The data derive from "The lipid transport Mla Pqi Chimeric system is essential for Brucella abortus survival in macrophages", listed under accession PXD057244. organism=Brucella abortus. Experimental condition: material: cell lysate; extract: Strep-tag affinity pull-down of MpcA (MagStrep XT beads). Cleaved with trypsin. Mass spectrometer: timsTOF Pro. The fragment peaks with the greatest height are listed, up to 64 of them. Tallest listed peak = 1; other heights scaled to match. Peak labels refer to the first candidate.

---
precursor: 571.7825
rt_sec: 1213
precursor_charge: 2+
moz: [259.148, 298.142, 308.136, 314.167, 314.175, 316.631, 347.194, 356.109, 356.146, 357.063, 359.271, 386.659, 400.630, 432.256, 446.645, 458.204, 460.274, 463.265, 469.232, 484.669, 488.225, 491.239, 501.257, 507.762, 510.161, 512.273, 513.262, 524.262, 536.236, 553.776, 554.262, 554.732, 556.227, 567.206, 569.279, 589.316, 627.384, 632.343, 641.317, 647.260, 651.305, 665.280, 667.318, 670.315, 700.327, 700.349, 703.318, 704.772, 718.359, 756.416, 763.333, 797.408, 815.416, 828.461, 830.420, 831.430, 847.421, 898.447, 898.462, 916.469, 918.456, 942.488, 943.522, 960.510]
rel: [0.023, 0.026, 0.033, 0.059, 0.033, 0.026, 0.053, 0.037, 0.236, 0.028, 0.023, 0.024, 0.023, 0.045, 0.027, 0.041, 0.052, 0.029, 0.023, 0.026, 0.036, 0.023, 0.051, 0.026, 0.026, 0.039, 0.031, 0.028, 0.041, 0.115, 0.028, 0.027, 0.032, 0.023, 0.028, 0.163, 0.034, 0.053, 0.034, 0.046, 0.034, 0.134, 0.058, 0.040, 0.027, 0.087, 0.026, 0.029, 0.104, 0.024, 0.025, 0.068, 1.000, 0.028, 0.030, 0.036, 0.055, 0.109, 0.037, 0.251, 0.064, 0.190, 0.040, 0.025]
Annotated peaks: 347.194 -> y3 +AEK; 460.274 -> y4 +L; 589.316 -> y5 +E; 718.359 -> y6 +E; 815.416 -> y7 +P; 916.469 -> y8 +T; 700.349 -> y6-H2O; 797.408 -> y7-H2O; 898.447 -> y8-H2O; 536.236 -> b5-H2O; 665.280 -> b6-H2O; 356.146 -> int(PEE); 469.232 -> int(PEEL)
Hits:
1. EPTPEELAEK, 0.99
Modified residues: none
Molecular formula: C49H79N11O20
Theoretical neutral mass: 1141.5503 Da
Precursor error: +0.1 ppm
Cleavages seen: 6 of 9
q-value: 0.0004
Taxon: Brucella abortus
Residues the ladder does not order: E1-P2, A8-K10